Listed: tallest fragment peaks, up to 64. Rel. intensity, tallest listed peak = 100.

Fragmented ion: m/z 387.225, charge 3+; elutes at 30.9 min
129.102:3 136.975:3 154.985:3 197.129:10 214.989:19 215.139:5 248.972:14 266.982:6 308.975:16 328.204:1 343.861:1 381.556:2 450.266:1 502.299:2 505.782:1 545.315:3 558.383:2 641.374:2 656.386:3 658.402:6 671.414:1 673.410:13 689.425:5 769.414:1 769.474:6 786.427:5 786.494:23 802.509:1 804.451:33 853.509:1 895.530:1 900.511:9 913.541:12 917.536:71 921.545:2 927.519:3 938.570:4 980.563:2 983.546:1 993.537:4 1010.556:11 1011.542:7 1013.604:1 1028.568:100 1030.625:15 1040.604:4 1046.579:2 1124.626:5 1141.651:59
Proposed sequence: ELMKRVRDL
Est. probability: 99%
Elemental formula: C49H90N16O14S
Monoisotopic mass: 1158.6543 Da
Share of listed intensity explained: 54%
Bond coverage: 7 of 8
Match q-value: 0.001
Labelled peaks:
215.139  a2
450.266  y7-H2O^2
502.299  y4
505.782  b8-H2O^2
641.374  y5-NH3
658.402  y5
769.474  y6-NH3
786.494  y6
895.530  b7-H2O
900.511  y7-NH3
913.541  b7
917.536  y7
1010.556  b8-H2O
1011.542  b8-NH3
1028.568  b8
1030.625  y8

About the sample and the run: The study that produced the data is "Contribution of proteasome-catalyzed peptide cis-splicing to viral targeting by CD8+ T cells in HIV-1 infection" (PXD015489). Sample: Homo sapiens. Recorded for this sample: strain: C8166; material: T cell line cells; treatment: uninfected; extract: HLA class I-bound peptides (W6/32 immunoprecipitation). No enzymatic digestion preceded the measurement of these peptides. Mass spectrometer: Orbitrap Fusion Lumos.